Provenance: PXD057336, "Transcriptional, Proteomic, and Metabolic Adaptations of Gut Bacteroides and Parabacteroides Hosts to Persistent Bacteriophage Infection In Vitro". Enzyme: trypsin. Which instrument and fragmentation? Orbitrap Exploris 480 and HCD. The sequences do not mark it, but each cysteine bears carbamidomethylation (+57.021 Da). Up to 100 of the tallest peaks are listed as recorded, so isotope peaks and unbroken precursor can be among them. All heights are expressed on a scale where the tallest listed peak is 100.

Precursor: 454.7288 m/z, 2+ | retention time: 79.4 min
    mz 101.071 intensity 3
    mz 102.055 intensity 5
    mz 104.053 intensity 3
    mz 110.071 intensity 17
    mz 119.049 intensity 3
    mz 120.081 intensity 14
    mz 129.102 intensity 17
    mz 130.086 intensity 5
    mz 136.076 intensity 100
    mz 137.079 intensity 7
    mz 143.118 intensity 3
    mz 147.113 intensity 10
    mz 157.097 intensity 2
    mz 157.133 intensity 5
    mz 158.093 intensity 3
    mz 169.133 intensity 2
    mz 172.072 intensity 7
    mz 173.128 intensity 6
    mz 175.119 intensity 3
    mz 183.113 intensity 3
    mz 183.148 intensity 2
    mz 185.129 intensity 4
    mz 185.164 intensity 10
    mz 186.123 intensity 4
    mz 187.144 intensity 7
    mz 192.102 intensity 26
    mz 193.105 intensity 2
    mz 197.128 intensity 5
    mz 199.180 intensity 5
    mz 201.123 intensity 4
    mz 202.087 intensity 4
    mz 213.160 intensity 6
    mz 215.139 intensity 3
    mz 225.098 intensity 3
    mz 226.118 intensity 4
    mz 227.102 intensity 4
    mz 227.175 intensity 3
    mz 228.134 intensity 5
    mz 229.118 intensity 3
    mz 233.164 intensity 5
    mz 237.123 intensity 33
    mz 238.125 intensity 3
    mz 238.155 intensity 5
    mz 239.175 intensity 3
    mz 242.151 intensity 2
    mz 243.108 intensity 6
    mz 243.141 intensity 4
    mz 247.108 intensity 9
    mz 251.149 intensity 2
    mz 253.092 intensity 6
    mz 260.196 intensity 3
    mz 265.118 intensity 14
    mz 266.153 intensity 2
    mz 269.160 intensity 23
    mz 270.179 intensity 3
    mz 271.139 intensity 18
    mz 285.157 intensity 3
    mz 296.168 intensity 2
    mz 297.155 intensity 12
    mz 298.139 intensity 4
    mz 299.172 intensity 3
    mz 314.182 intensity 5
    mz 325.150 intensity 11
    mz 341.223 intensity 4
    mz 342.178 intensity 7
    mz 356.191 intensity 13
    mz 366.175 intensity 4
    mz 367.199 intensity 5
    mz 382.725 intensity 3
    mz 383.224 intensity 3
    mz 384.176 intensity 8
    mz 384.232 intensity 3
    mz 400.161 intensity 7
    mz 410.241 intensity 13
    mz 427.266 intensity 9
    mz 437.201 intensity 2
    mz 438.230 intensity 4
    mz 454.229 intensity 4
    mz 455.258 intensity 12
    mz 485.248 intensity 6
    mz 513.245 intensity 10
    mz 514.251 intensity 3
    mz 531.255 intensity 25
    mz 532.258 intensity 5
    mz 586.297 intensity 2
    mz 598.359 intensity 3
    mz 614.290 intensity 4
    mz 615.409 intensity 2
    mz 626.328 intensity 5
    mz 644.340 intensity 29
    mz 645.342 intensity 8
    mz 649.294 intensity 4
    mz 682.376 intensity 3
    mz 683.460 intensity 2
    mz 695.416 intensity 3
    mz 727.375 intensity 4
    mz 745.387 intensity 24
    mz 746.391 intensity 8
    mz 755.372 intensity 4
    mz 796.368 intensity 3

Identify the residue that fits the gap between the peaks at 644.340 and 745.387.
The separation is 101.047, consistent with threonine (T) at residue mass 101.048.

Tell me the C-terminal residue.
Leucine or isoleucine, written L/I.

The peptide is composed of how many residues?
Residue count: 7.

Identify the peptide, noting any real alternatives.
YTIFDHL (prob. 0.90)

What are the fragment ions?
Imm-H	110.071
Imm-F	120.081
Imm-Y	136.076
Imm-Y isotope	137.079
int. TI-CO	187.144
int. TI-H2O	197.128
int. TI	215.139
int. DH-CO	225.098
a2	237.123
a2 isotope	238.125
b2-H2O	247.108
y2-H2O	251.149
int. DH	253.092
b2	265.118
y2	269.160
y3-H2O	366.175
int. FDH	400.161
y4-H2O	513.245
y4-H2O isotope	514.251
y4	531.255
y4 isotope	532.258
y5-H2O	626.328
y5	644.340
y5 isotope	645.342
y6-H2O	727.375
y6	745.387
y6 isotope	746.391

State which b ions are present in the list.
b2.

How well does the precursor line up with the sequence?
We calculate m/z 454.7293, so the error is -1.0 ppm.

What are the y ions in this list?
y2, y4, y5 and y6.

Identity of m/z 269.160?
The m/z 269.160 peak is y2, meaning the last 2 residues (HL), charge 1+.